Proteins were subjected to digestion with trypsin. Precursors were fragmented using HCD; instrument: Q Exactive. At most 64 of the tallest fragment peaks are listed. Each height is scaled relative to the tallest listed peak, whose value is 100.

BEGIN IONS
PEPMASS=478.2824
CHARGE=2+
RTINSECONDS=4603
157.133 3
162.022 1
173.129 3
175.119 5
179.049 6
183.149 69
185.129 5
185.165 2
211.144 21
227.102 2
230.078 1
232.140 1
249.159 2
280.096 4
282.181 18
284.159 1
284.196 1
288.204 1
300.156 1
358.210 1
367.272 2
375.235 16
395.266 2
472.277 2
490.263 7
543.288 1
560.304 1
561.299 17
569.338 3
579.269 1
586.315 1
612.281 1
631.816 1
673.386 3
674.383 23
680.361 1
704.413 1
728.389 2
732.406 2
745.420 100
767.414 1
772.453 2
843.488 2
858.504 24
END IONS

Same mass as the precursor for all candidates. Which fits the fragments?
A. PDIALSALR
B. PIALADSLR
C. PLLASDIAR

The answer is PIALADSLR, option B. Ion types: b and y; matched: 3 for A, 11 for B and 6 for C.

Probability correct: 0.99
Fragment annotation:
* 175.119 = y1
* 288.204 = y2
* 375.235 = y3
* 490.263 = y4
* 561.299 = y5
* 674.383 = y6
* 745.420 = y7
* 858.504 = y8
* 211.144 = b2
* 282.181 = b3
* 395.266 = b4
* 358.210 = y3-NH3
* 543.288 = y5-H2O
* 728.389 = y7-NH3
* 183.149 = a2
* 367.272 = a4
* 157.133 = internal IA-CO
* 185.129 = internal IA
* 300.156 = internal LAD